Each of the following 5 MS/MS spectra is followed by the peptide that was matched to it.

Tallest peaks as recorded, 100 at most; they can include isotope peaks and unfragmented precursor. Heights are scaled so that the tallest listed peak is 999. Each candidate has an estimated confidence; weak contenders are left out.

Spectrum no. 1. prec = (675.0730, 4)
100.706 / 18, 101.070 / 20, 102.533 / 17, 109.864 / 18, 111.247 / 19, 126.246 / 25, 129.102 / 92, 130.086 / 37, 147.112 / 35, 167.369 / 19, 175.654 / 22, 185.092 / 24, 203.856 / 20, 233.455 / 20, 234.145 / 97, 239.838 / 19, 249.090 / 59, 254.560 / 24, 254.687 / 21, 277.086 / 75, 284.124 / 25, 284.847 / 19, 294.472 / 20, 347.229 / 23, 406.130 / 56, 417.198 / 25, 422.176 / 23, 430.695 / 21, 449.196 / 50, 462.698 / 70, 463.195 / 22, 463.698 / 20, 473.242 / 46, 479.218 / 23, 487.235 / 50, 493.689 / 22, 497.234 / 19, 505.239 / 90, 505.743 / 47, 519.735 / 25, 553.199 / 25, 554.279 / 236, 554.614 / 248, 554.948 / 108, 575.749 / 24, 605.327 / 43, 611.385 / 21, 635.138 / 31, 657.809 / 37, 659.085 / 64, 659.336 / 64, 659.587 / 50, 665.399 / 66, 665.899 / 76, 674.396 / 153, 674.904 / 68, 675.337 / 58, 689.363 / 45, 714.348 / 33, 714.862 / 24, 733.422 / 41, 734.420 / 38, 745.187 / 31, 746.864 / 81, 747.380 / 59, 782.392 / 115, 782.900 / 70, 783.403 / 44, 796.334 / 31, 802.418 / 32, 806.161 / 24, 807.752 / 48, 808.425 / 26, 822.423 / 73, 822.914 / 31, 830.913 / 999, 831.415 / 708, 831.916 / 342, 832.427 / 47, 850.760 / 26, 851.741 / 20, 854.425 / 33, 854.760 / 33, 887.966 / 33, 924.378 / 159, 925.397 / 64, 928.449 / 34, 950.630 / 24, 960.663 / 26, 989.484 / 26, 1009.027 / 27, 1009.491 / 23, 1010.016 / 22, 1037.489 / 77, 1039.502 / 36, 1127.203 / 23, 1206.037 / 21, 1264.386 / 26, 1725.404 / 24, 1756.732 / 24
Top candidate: M[Oxidation]EEFKDQLPADEC[Carbamidomethyl]NKLKEEISK
Est. probability: 0.99
Elemental formula: C114H185N29O42S2
Backbone bonds with an ion: 15 of 21
Protein: Stress-70 protein, mitochondrial (HSPA9, P38646)
Observed mass: 2696.263 Da
Identified fragments: 147.112: y1; 234.145: y2; 347.229: y3; 605.327: y5; 733.422: y6; 689.363: y11++; 746.864: y12++; 782.392: y13++; 830.913: y14++; 554.279: y14+++; 807.752: y20+++; 850.760: y21+++; 277.086: b2; 406.130: b3; 553.199: b4; 796.334: b6; 924.378: b7; 462.698: b7++; 129.102: y1-H2O; 130.086: y1-NH3; 249.090: a2; 284.124: int(PAD); 101.070: imm(Q); 554.614: y14+++ isotope; 554.948: y14+++ 2nd isotope; 734.420: y6 isotope; 782.900: y13++ isotope; 783.403: y13++ 2nd isotope; 831.415: y14++ isotope; 831.916: y14++ 2nd isotope

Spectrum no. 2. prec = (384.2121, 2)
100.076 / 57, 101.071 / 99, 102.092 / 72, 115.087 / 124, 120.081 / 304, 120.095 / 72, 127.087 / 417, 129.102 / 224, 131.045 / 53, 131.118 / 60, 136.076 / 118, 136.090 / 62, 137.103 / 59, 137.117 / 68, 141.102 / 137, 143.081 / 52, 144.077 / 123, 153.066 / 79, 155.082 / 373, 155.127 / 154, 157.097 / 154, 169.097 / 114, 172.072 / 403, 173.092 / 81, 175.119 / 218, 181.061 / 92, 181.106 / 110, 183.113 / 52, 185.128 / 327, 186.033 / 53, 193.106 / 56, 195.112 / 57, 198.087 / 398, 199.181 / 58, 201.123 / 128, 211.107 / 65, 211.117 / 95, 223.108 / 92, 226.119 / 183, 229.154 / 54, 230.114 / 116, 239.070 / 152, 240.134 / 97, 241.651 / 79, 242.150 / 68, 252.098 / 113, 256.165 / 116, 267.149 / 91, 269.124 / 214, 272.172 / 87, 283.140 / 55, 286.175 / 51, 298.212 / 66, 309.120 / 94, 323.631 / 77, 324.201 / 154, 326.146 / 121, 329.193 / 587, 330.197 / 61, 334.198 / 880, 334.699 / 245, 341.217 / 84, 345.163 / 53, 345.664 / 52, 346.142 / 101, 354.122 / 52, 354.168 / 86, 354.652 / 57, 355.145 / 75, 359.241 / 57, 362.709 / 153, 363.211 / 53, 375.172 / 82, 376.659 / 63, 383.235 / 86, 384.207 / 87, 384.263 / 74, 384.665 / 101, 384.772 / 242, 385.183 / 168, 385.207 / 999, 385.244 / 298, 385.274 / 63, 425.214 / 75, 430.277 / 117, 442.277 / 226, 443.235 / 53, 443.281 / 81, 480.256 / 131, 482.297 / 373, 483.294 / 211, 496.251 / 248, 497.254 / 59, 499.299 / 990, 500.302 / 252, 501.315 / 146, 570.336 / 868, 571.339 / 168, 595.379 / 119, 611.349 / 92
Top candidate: [Carbamyl]-GPAGLGPR
Est. probability: 0.99
Elemental formula: C32H54N12O10
Backbone bonds with an ion: 7 of 7
Protein: Eukaryotic translation initiation factor 4 gamma 1 (EIF4G1, Q04637)
Observed mass: 766.410 Da
Identified fragments: 175.119: y1; 272.172: y2; 329.193: y3; 442.277: y4; 499.299: y5; 570.336: y6; 334.198: y7++; 198.087: b2; 269.124: b3; 326.146: b4; 496.251: b6; 226.119: int(PAG); 242.150: int(AGL); 330.197: y3 isotope; 334.699: y7++ isotope; 443.281: y4 isotope; 497.254: b6 isotope; 500.302: y5 isotope; 571.339: y6 isotope

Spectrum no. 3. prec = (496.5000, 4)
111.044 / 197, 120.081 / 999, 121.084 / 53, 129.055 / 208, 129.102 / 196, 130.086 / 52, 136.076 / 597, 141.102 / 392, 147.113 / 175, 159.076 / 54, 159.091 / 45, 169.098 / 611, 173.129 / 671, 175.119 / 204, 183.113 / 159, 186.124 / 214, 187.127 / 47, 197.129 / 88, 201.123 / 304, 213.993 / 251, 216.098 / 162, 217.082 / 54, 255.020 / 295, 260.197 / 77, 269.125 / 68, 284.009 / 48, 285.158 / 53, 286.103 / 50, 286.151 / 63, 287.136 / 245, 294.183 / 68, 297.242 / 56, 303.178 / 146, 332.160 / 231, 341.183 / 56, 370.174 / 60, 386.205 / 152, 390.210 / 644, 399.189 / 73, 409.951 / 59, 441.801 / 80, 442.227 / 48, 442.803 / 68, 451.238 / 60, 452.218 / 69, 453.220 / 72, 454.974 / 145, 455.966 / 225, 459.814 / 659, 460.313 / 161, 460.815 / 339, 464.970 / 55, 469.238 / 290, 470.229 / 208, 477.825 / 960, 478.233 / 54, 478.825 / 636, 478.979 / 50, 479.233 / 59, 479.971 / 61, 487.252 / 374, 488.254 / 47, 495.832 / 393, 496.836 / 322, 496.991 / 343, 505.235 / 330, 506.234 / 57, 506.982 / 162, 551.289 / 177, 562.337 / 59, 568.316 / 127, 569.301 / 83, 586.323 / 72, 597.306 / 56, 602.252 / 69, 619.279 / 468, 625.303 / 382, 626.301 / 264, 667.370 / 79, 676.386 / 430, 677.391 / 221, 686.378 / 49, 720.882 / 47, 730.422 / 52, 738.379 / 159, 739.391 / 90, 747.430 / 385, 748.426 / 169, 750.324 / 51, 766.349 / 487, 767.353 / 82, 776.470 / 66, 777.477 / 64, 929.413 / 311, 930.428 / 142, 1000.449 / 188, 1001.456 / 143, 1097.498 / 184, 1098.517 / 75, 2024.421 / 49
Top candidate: TVTNAVVTVPAYFNDSQR with an M+1 precursor
Est. probability: 0.90
Elemental formula: C87H136N24O29
Backbone bonds with an ion: 12 of 17
Protein: Heat shock cognate 71 kDa protein (HSPA8, P11142)
Observed mass: 1981.971 Da (M+1 peak)
Identified fragments: 175.119: y1; 303.178: y2; 390.210: y3; 505.235: y4; 619.279: y5; 766.349: y6; 929.413: y7; 1000.449: y8; 1097.498: y9; 201.123: b2; 487.252: b5; 586.323: b6; 286.151: y2-NH3; 602.252: y5-NH3; 183.113: b2-H2O; 399.189: b4-NH3; 469.238: b5-H2O; 470.229: b5-NH3; 568.316: b6-H2O; 667.370: b7-H2O; 173.129: a2; 141.102: int(PA-CO); 169.098: int(PA); 197.129: int(VP); 216.098: int(TN); 269.125: int(TNA-H2O); 285.158: int(NAV); 287.136: int(TNA); 332.160: int(PAY); 386.205: int(VTNA); 120.081: imm(F); 136.076: imm(Y); 121.084: imm(F) isotope; 488.254: b5 isotope; 506.234: y4 isotope; 767.353: y6 isotope; 1001.456: y8 isotope

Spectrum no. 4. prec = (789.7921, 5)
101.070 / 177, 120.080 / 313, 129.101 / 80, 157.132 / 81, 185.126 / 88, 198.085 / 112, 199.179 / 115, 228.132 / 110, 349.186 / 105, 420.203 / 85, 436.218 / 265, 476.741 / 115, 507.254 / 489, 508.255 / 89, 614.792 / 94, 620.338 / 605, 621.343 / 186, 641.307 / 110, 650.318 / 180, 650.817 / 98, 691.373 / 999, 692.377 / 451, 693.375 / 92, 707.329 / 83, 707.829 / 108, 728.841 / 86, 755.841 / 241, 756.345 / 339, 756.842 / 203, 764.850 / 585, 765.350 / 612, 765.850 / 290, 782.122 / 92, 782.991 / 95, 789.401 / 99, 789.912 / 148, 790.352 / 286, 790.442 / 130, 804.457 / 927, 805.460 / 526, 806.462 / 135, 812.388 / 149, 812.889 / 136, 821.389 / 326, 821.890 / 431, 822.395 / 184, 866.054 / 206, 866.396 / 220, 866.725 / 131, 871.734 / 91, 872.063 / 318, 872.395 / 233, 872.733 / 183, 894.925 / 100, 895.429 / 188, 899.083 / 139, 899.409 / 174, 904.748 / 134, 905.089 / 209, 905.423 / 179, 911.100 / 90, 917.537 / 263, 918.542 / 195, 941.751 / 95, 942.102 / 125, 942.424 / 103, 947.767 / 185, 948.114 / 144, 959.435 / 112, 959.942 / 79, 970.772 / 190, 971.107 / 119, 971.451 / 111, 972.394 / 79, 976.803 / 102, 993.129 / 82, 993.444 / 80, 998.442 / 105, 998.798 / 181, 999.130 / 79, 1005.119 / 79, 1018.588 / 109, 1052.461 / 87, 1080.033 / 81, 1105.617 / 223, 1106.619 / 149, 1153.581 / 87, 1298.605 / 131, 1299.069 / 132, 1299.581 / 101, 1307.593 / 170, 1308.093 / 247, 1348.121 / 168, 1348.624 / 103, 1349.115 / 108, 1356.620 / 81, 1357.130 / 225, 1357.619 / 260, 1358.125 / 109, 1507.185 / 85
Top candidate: [Acetyl]-YGVKPHDIFEANDLFENTNHTQVQSTLLALASMAK
Est. probability: 0.99
Elemental formula: C175H270N46O56S
Backbone bonds with an ion: 20 of 34
Protein: Calponin-1 (CNN1, P51911)
Observed mass: 3943.924 Da
Identified fragments: 349.186: y3; 436.218: y4; 507.254: y5; 620.338: y6; 691.373: y7; 804.457: y8; 917.537: y9; 1018.588: y10; 1105.617: y11; 420.203: b7++; 476.741: b8++; 614.792: b10++; 650.318: b11++; 707.329: b12++; 764.850: b13++; 821.389: b14++; 894.925: b15++; 959.435: b16++; 871.734: b22+++; 1356.620: b23++; 904.748: b23+++; 129.101: y1-H2O; 641.307: b11-H2O++; 755.841: b13-H2O++; 756.345: b13-NH3++; 812.388: b14-H2O++; 1348.121: b23-NH3++; 157.132: int(LA-CO); 185.126: int(LA); 228.132: int(QV); 101.070: imm(Q); 120.080: imm(F); 508.255: y5 isotope; 621.343: y6 isotope; 650.817: b11++ isotope; 692.377: y7 isotope; 693.375: y7 2nd isotope; 707.829: b12++ isotope; 756.842: b13-NH3++ isotope; 765.350: b13++ isotope; 765.850: b13++ 2nd isotope; 805.460: y8 isotope; 806.462: y8 2nd isotope; 812.889: b14-H2O++ isotope; 821.890: b14++ isotope; 822.395: b14++ 2nd isotope; 895.429: b15++ isotope; 905.089: b23+++ isotope; 905.423: b23+++ 2nd isotope; 918.542: y9 isotope; 959.942: b16++ isotope; 1106.619: y11 isotope; 1348.624: b23-NH3++ isotope; 1349.115: b23-NH3++ 2nd isotope; 1357.130: b23++ isotope

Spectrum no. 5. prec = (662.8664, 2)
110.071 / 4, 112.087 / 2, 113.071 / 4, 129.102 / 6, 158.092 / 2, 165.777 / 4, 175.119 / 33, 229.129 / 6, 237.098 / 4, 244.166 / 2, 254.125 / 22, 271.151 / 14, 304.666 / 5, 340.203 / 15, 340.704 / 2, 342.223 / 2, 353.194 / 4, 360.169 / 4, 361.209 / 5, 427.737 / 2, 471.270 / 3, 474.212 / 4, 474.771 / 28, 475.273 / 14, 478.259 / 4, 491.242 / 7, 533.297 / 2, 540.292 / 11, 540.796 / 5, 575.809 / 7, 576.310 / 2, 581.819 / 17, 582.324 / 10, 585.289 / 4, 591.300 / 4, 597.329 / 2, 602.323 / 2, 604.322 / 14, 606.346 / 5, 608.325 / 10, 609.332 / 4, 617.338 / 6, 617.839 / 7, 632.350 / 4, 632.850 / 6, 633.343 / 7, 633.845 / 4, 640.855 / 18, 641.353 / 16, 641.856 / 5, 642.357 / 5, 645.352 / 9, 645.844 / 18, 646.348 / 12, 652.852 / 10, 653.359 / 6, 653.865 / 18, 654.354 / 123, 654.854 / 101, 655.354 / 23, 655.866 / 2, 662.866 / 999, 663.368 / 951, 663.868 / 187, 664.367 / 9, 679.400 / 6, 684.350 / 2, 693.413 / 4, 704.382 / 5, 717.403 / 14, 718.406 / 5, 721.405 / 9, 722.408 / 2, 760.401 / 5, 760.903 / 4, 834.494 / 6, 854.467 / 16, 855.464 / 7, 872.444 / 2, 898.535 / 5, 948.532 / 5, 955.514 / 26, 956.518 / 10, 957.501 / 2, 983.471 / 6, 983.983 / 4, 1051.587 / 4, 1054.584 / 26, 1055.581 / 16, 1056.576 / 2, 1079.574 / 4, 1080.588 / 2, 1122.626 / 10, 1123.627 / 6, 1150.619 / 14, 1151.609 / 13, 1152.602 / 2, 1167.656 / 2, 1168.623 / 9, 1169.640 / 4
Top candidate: NRVTHILNMAR
Est. probability: 0.99
Elemental formula: C55H97N21O15S
Backbone bonds with an ion: 9 of 10
Protein: Protein phosphatase Slingshot homolog 3 (SSH3, Q8TE77)
Observed mass: 1323.718 Da
Identified fragments: 175.119: y1; 491.242: y4; 604.322: y5; 717.403: y6; 854.467: y7; 427.737: y7++; 955.514: y8; 478.259: y8++; 1054.584: y9; 271.151: b2; 471.270: b4; 608.325: b5; 304.666: b5++; 721.405: b6; 361.209: b6++; 834.494: b7; 948.532: b8; 474.771: b8++; 1079.574: b9; 540.292: b9++; 1150.619: b10; 575.809: b10++; 158.092: y1-NH3; 229.129: y2-NH3; 360.169: y3-NH3; 474.212: y4-NH3; 597.329: y10-NH3++; 254.125: b2-NH3; 353.194: b3-NH3; 591.300: b5-NH3; 704.382: b6-NH3; 342.223: a3; 693.413: a6; 1051.587: a9; 653.865: p-H2O++; 654.354: p-NH3++; 662.866: p++; 110.071: imm(H); 112.087: imm(R-NH3); 475.273: b8++ isotope; 540.796: b9++ isotope; 576.310: b10++ isotope; 609.332: b5 isotope; 654.854: p-NH3++ isotope; 655.354: p-NH3++ 2nd isotope; 663.368: p++ isotope; 663.868: p++ 2nd isotope; 664.367: p++ 3rd isotope; 718.406: y6 isotope; 722.408: b6 isotope; 855.464: y7 isotope; 956.518: y8 isotope; 1055.581: y9 isotope; 1056.576: y9 2nd isotope

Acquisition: Source species: Homo sapiens. Digest: trypsin. Fragmentation was carried out by HCD.